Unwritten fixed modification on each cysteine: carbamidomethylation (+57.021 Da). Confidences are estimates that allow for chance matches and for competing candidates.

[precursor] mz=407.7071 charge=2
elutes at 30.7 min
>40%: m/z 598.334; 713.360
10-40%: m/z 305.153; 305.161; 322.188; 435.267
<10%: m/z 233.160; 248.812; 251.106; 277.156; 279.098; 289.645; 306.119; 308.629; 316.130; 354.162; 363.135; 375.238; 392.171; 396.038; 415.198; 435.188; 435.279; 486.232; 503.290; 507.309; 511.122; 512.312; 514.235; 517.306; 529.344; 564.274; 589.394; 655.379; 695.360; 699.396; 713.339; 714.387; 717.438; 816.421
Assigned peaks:
598.334  y6
First choice: ESTGPAPR - 60%
Neutral mass: 813.400 Da

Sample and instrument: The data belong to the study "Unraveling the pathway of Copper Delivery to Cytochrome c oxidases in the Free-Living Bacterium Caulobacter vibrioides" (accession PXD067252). The specimen is from Caulobacter vibrioides NA1000. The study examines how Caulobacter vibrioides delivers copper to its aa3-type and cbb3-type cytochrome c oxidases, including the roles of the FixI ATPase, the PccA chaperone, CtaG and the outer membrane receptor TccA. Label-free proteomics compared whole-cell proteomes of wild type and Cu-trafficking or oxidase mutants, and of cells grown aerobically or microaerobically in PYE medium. Recorded for this sample: strain: NA1000; material: whole cells. Enzyme used for proteolysis: trypsin. The data come from timsTOF Pro.